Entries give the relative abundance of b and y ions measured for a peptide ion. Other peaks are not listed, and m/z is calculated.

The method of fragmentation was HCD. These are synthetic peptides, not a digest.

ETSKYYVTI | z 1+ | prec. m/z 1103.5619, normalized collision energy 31
> 231.098 = 57 [b2]
> 233.150 = 86 [y2]
> 318.130 = 89 [b3]
> 446.225 = 326 [b4]
> 609.288 = 999 [b5]
> 772.351 = 704 [b6]
> 786.440 = 103 [y6]
> 871.420 = 550 [b7]
> 972.467 = 145 [b8]

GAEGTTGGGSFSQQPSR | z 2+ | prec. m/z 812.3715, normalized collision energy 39
> 129.066 = 331 [b2]
> 175.119 = 337 [y1]
> 258.108 = 88 [b3]
> 359.204 = 981 [y3]
> 487.262 = 237 [y4]
> 615.321 = 158 [y5]
> 702.353 = 441 [y6]
> 849.421 = 208 [y7]
> 993.475 = 328 [y9]
> 1050.496 = 475 [y10]
> 1107.518 = 999 [y11]
> 1208.565 = 568 [y12]
> 1309.613 = 182 [y13]
> 1366.635 = 142 [y14]

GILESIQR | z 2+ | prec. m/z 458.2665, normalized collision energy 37
> 171.113 = 202 [b2]
> 175.119 = 250 [y1]
> 284.197 = 44 [b3]
> 303.178 = 104 [y2]
> 416.262 = 112 [y3]
> 503.294 = 999 [y4]
> 632.336 = 875 [y5]
> 745.420 = 804 [y6]

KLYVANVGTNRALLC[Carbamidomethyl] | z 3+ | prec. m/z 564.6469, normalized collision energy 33
> 179.048 = 999 [y1]
> 242.186 = 36 [b2]
> 288.181 = 4 [b5^2]
> 292.133 = 203 [y2]
> 345.203 = 8 [b6^2]
> 394.737 = 4 [b7^2]
> 405.250 = 33 [b3]
> 473.771 = 3 [b9^2]
> 502.271 = 5 [y9^2]
> 504.318 = 60 [b4]
> 559.293 = 7 [y10^2]
> 575.355 = 56 [b5]
> 608.844 = 37 [b11^2]
> 632.355 = 15 [y5]
> 644.362 = 110 [b12^2]
> 689.398 = 99 [b6]
> 700.904 = 157 [b13^2]
> 746.398 = 40 [y6]
> 757.446 = 66 [b14^2]
> 788.466 = 20 [b7]
> 845.488 = 8 [b8]
> 847.445 = 45 [y7]
> 904.467 = 98 [y8]
> 1003.535 = 7 [y9]

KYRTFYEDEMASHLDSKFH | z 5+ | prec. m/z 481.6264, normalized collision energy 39
> 156.077 = 999 [y1]
> 259.640 = 116 [y4^2]
> 303.145 = 232 [y2]
> 347.842 = 11 [y9^3]
> 348.695 = 44 [b5^2]
> 430.227 = 49 [b6^2]
> 431.240 = 49 [y3]
> 442.225 = 148 [y7^2]
> 485.741 = 81 [y8^2]
> 494.748 = 70 [b7^2]
> 518.272 = 55 [y4]
> 521.259 = 72 [y9^2]
> 552.261 = 167 [b8^2]
> 586.779 = 28 [y10^2]
> 616.783 = 18 [b9^2]
> 633.299 = 95 [y5]
> 696.383 = 37 [b5]
> 746.383 = 110 [y6]
> 859.446 = 26 [b6]
> 883.442 = 15 [y7]
> 988.489 = 29 [b7]
> 1103.516 = 30 [b8]